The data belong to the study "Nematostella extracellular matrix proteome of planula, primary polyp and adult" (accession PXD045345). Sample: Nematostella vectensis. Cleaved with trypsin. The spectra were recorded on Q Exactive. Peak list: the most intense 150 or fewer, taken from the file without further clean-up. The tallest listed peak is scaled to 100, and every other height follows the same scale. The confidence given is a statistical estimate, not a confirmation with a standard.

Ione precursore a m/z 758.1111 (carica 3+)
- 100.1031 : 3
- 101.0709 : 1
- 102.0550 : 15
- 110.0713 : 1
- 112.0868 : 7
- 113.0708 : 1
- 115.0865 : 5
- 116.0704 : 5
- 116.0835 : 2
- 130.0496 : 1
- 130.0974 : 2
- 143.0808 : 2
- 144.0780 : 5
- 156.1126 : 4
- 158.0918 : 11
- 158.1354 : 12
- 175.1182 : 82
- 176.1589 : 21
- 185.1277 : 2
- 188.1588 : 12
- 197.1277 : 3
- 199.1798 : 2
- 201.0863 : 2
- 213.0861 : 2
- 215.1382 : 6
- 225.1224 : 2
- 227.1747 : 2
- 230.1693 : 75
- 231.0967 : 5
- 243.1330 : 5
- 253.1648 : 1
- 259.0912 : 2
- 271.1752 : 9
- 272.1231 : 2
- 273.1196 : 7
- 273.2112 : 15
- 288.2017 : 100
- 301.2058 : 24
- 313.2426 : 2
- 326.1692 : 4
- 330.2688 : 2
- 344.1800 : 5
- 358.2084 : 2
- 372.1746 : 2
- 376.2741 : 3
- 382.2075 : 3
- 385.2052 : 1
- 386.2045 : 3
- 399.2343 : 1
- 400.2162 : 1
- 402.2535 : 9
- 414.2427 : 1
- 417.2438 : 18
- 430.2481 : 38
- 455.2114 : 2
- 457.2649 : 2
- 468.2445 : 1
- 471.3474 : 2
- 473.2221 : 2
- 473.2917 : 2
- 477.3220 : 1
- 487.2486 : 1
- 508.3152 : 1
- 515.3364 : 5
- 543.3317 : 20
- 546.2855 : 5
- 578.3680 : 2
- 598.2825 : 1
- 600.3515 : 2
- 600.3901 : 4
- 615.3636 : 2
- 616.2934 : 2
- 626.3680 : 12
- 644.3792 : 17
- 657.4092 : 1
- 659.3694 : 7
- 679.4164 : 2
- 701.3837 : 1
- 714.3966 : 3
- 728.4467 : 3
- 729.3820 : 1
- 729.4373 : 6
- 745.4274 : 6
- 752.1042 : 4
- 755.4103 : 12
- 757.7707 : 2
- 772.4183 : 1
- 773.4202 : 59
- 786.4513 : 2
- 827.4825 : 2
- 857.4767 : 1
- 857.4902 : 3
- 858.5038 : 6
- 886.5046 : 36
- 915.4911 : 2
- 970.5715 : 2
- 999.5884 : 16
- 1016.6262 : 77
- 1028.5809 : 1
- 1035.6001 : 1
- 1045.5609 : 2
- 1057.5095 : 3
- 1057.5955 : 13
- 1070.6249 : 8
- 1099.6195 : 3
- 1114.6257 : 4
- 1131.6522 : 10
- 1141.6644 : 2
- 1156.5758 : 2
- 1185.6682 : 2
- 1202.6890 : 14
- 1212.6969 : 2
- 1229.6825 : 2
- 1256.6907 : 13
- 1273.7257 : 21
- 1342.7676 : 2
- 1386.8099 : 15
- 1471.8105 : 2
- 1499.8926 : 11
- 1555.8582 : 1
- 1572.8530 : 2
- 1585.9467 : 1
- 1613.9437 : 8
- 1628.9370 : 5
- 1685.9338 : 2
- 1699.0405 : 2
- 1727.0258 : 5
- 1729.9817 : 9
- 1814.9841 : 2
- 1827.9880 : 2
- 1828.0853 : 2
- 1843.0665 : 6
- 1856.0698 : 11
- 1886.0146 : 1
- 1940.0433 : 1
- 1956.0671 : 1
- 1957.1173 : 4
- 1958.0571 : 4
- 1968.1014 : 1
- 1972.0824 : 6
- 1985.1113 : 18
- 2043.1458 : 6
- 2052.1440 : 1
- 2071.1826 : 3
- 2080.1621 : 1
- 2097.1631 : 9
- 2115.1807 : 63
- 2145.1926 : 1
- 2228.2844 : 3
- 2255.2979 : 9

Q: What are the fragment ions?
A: 175.1182 -> y1; 288.2017 -> y2; 417.2438 -> y3; 546.2855 -> y4; 659.3694 -> y5; 1016.6262 -> y6; 1131.6522 -> y7; 1202.6890 -> y8; 1273.7257 -> y9; 1386.8099 -> y10; 1499.8926 -> y11; 1628.9370 -> y12; 1729.9817 -> y13; 1843.0665 -> y14; 301.2058 -> b1; 430.2481 -> b2; 543.3317 -> b3; 644.3792 -> b4; 773.4202 -> b5; 886.5046 -> b6; 999.5884 -> b7; 1070.6249 -> b8; 1141.6644 -> b9; 1256.6907 -> b10; 1613.9437 -> b11; 1727.0258 -> b12; 1856.0698 -> b13; 1985.1113 -> b14; 158.0918 -> y1-NH3; 271.1752 -> y2-NH3; 399.2343 -> y3-H2O; 400.2162 -> y3-NH3; 1114.6257 -> y7-NH3; 1185.6682 -> y8-NH3; 626.3680 -> b4-H2O; 755.4103 -> b5-H2O; 1968.1014 -> b14-NH3; 273.2112 -> a1; 402.2535 -> a2; 515.3364 -> a3; 745.4274 -> a5; 858.5038 -> a6; 1585.9467 -> a11; 1699.0405 -> a12; 1828.0853 -> a13; 1957.1173 -> a14; 752.1042 -> parent-H2O 3+; 115.0865 -> AA-CO internal; 143.0808 -> AA internal; 185.1277 -> LA internal; 197.1277 -> LT-H2O internal; 199.1798 -> IL-CO internal; 213.0861 -> TE-H2O internal; 215.1382 -> LT internal; 225.1224 -> EL-H2O internal; 227.1747 -> IL internal; 231.0967 -> TE internal; 243.1330 -> EL internal; 259.0912 -> EE internal; 326.1692 -> ELT-H2O internal; 344.1800 -> ELT internal; 372.1746 -> LEE internal; 457.2649 -> LTEI internal; 471.3474 -> K(+229.16)L internal; 473.2221 -> ELTE internal; 473.2917 -> DK(+229.16) internal; 600.3901 -> K(+229.16)LE internal; 615.3636 -> AADK(+229.16) internal; 657.4092 -> ADK(+229.16)L internal; 102.0550 -> imm. E; 112.0868 -> imm. R-NH3; 230.1693 -> intact tag

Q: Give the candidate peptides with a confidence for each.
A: (+229.16)-AELTEILAADK(+229.16)LEELR (0.99)